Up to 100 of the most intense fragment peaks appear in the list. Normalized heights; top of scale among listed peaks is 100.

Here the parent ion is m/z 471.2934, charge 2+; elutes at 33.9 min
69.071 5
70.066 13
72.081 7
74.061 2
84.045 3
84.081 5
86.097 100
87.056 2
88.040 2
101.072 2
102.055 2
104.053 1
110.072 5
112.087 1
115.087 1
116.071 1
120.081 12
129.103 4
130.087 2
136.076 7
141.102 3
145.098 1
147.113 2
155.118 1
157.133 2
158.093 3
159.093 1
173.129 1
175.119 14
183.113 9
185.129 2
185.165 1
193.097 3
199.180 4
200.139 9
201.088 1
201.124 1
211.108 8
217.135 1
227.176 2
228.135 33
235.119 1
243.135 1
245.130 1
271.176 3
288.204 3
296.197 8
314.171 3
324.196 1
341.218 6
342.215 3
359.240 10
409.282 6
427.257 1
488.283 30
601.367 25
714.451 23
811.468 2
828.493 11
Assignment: INLIEALR
How sure: confident, 99%
Elemental formula: C42H76N12O12
Calculated mass: 940.5706 Da
Error: +1.8 ppm
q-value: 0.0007
From protein: PCI domain-containing protein (M513_09619, A0A085N885)
Residues: 150-157
Species: Trichuris suis
Stretches of unproven order: none
Assigned peaks: 84.05: imm E-H2O, 86.10: imm L/I, 87.06: imm N, 102.06: imm E, 112.09: imm R-NH3, 157.13: AL-CO internal, 158.09: y1-NH3, 175.12: y1, 185.13: AL internal, 199.18: LI-CO internal, 200.14: a2, 201.09: EA internal, 211.11: b2-NH3, 227.18: LI internal, 228.14: b2, 243.14: IE internal, 271.18: y2-NH3, 288.20: y2, 314.17: IEA internal, 341.22: b3, 342.22: y3-NH3, 359.24: y3, 427.26: LIEA internal, 488.28: y4, 601.37: y5, 714.45: y6, 811.47: y7-NH3, 828.49: y7

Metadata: Sample source (organism): Trichuris suis. SDS-PAGE band excised, reduced, alkylated, in-gel trypsin digestion; nano-LC on Acclaim PepMap C18 (25 cm) with acetonitrile/formic acid gradient; Q Exactive HF Orbitrap, positive mode, top-10 HCD data-dependent acquisition. Protease for the digest: trypsin.